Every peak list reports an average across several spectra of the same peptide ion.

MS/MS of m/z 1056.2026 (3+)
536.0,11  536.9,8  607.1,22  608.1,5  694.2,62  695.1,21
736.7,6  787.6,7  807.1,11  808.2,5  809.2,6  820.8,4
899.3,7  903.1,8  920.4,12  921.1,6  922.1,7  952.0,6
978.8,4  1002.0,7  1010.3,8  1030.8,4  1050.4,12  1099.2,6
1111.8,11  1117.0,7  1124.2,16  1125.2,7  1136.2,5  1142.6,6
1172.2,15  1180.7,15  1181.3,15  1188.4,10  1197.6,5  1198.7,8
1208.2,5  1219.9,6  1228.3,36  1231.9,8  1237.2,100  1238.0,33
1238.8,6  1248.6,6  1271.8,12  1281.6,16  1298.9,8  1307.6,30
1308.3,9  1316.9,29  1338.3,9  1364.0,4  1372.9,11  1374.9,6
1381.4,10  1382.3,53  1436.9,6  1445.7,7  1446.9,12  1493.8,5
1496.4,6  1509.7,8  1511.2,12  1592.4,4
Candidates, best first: {"SITKDQIIEAVAAM[+15.9949]SVMDVVELISAMEEK": "uncertain, 50%", "SITKDQIIEAVAAMSVM[+15.9949]DVVELISAMEEK": "uncertain, 45%"}
From protein: Large ribosomal subunit protein bL12 (rplL, P0A7K2) | Location: 2-30 | Species: Escherichia coli
Peak identities (first sequence): 536.0 = y4; 607.1 = y5; 608.1 = y5 iso1; 694.2 = y6; 695.1 = y6 iso1; 807.1 = y7; 808.2 = y7 iso1; 899.3 = b8; 903.1 = b17++; 920.4 = y8; 1010.3 = b19++ or b9-H2O; 1124.2 = b21++; 1180.7 = b22++; 1198.7 = b11; 1228.3 = b23-H2O++; 1237.2 = b23++; 1271.8 = b24-H2O++; 1307.6 = b25-NH3++ or b25-H2O++; 1372.9 = b26-H2O++ or b26-NH3++; 1381.4 = b26++; 1511.2 = b28++

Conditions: This one is from Escherichia coli. Fragmentation mode: CID. MS2 resolution: low (0.5 m/z tolerance).